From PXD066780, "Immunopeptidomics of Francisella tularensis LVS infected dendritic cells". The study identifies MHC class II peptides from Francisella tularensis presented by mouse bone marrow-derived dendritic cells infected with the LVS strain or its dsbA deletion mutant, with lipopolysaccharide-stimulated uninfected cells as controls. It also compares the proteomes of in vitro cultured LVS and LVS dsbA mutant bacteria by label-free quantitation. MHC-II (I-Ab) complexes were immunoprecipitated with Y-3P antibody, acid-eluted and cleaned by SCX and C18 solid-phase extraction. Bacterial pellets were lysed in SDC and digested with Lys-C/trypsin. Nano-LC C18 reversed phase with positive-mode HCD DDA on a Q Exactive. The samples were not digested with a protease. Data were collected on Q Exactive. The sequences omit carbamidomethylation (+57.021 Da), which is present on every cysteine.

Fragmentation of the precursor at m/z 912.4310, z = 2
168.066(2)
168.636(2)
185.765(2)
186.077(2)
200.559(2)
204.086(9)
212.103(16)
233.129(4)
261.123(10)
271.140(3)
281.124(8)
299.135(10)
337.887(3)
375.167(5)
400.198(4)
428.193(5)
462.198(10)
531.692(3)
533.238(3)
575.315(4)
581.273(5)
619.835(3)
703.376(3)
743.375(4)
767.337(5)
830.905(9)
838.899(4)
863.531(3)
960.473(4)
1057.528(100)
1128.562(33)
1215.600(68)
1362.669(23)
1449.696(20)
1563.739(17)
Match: YPNSFSAPEQQRSALE (99%)
Modified residues: none
Chemical formula: C79H118N22O28
Monoisotopic mass: 1822.8486 Da
Precursor error: -0.6 ppm
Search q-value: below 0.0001
Source protein: Catalase (Cat, P24270)
Residues: 405-420
Ion assignments:
y(9): 1057.53
y(11): 1215.60
y(10): 1128.56
y(12): 1362.67
y(13): 1449.70
internal PN: 212.10
internal PNS: 299.14
b(4): 462.20
b(2): 261.12
y(15)++: 830.91
internal PNS-H2O: 281.12
b(7): 767.34
b(3): 375.17
a(2): 233.13
y(5): 575.32
b(15)++: 838.90
y(8): 960.47
y(6): 703.38
internal PNSFS: 533.24